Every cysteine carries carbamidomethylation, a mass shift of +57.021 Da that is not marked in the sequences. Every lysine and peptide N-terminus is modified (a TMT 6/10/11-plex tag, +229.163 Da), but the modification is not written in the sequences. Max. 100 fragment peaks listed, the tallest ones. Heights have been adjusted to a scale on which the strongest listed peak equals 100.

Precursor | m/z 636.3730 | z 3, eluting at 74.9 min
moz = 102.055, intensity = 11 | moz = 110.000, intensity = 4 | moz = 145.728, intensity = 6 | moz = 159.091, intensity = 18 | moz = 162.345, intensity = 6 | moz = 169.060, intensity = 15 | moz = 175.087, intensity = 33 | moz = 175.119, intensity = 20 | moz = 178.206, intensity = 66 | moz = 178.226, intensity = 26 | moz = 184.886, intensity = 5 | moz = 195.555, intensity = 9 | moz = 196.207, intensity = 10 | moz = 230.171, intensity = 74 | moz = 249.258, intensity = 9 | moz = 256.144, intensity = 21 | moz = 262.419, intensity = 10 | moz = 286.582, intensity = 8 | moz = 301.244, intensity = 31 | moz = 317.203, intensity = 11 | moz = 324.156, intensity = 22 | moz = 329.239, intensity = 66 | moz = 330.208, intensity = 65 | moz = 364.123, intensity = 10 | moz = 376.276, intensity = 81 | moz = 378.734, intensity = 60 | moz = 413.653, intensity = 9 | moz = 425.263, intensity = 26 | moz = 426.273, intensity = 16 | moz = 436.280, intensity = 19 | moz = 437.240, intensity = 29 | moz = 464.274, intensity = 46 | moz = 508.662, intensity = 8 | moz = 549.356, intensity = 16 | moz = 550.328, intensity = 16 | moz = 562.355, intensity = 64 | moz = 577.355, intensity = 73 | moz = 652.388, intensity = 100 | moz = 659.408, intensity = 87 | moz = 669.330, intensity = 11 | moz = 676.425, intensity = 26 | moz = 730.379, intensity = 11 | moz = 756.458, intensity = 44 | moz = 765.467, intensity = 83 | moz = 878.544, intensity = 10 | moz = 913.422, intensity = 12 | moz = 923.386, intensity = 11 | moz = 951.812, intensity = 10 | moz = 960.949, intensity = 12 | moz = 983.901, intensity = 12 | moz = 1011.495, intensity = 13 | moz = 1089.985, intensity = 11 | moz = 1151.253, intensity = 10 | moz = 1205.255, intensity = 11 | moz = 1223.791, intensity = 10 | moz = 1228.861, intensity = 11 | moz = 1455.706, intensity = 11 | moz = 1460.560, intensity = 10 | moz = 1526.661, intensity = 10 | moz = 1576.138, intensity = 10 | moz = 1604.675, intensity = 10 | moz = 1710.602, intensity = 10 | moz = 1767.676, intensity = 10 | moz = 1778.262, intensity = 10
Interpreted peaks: imm(E) 102.06; imm(W) 159.09; intact tag 230.17; a1 301.24; PPE internal 324.16; b1 329.24; y3++ 330.21; y1 376.28; y4++ 378.73; PPEL internal 437.24; PPELL internal 550.33; y2 562.36; b4 652.39; y3 659.41; y4 756.46; b5 765.47
Rank 1: VPPELLEGSPPWK (99%)
Theoretical neutral mass: 1906.0970 Da
Source protein: Microtubule-associated protein (Map4, A0A0G2JFH2)
Protein's organism: Mus musculus
Order not fixed by the main ion series: P2-E4, L6-S9

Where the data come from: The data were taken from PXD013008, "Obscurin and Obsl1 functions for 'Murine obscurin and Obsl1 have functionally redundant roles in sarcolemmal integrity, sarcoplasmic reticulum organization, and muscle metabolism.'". The biological material was derived from Mus musculus. Recorded for this sample: run type: fraction series; material: tibialis anterior muscle. Protease for the digest: trypsin. The instrument in this experiment was LTQ Orbitrap Elite; ions were fragmented by HCD.